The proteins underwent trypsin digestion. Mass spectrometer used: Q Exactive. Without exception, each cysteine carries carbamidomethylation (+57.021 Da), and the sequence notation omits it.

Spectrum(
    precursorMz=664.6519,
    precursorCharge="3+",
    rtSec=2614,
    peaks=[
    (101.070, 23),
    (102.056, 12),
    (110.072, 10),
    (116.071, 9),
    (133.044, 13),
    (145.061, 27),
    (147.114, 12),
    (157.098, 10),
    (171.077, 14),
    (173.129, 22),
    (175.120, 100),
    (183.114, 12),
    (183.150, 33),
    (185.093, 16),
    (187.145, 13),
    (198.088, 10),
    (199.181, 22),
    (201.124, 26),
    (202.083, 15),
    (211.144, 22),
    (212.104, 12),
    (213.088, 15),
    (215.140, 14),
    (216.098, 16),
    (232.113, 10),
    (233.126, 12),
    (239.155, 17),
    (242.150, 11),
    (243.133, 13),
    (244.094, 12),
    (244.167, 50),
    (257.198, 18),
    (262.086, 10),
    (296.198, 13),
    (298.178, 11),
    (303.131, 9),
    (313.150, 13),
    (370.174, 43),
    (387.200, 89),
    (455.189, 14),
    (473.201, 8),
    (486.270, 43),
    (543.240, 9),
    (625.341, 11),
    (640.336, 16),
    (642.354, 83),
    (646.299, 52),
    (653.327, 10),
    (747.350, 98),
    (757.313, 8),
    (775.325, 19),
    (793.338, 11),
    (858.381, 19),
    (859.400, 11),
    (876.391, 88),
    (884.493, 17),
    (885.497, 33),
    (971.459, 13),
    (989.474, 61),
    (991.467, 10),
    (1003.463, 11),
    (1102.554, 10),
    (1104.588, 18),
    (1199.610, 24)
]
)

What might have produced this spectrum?
SGGSTTSQSPLLETCVPDR
Posterior probability: 99%

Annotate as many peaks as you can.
{"imm. Q": 101.070, "imm. E": 102.056, "imm. C(cam)": 133.044, "b(2)": 145.061, "SP-CO internal": 157.098, "y(1)": 175.120, "PL-CO internal": 183.150, "SP internal": 185.093, "SQ-H2O internal": 198.088, "b(3)": 202.083, "PL internal": 211.144, "PD internal": 213.088, "LE-CO internal": 215.140, "SQ internal": 216.098, "LE internal": 243.133, "TC internal": 262.086, "SPL internal": 298.178, "SQS internal": 303.131, "QSP internal": 313.150, "y(3)-NH3": 370.174, "y(3)": 387.200, "b(6)-H2O": 473.201, "y(4)": 486.270, "y(5)": 646.299, "y(6)": 747.350, "b(9)-H2O": 775.325, "b(9)": 793.338, "y(7)-H2O": 858.381, "y(7)": 876.391, "y(8)-H2O": 971.459, "y(8)": 989.474, "b(11)": 1003.463, "y(9)": 1102.554, "y(10)": 1199.610}

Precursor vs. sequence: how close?
The mass error is +3.7 ppm, as the calculated m/z is 664.6495.